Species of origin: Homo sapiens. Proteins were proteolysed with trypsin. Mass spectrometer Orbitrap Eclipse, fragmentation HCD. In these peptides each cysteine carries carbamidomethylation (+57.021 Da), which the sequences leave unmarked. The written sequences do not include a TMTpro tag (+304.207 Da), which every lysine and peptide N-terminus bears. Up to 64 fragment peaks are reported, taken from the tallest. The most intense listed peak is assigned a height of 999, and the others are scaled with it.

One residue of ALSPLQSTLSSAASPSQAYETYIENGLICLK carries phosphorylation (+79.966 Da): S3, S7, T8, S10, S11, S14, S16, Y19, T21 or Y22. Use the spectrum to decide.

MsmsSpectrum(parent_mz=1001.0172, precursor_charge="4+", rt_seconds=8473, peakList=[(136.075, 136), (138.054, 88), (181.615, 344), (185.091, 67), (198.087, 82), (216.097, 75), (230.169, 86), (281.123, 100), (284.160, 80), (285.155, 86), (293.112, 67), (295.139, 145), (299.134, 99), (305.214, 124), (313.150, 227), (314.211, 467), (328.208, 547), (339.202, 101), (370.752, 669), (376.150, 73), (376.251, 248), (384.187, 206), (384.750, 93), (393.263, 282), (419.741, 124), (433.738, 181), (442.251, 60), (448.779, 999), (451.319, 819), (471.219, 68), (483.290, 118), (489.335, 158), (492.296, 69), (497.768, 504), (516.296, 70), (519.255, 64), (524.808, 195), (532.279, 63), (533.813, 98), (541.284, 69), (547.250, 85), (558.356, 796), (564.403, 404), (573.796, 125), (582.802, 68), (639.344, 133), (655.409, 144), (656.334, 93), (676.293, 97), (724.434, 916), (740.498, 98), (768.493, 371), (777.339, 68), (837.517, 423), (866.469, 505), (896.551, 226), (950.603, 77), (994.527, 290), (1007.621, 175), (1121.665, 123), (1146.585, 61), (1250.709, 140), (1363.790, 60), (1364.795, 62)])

The site is S3, and the peptide is written ALS(ph)PLQSTLSSAASPSQAYETYIENGLICLK. The ion evidence from b3 at 656.334, b5 at 866.469 and b6 at 994.527 matches a modified S3 and not a modification on S7. The signal assigned to b3 at 656.334, b5 at 866.469 and b6 at 994.527 is compatible with S3 and not with T8. Placement on S3 fits b3 at 656.334, b5 at 866.469 and b6 at 994.527; placement on S10 does not.

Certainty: 0.99
Ion assignments:
Y immonium 136.075
int SP 185.091
int QS-H2O 198.087
int QS 216.097
int NGL 285.155
int YE 293.112
int PSQ-H2O 295.139
whole tag 305.214
int PSQ 313.150
int PLQ 339.202
b1 376.251
int PSQA 384.187
y1 451.319
b2 489.335
int PSQAY 547.250
b3-H3PO4 558.356
y2 564.403
b4-H3PO4 655.409
b3 656.334
int PSQAYE 676.293
y3 724.434
b5-H3PO4 768.493
y4 837.517
b5 866.469
b6-H3PO4 896.551
y5 950.603
b6 994.527
y6 1007.621
y7 1121.665
y8 1250.709
y9 1363.790
y9 isotope 1364.795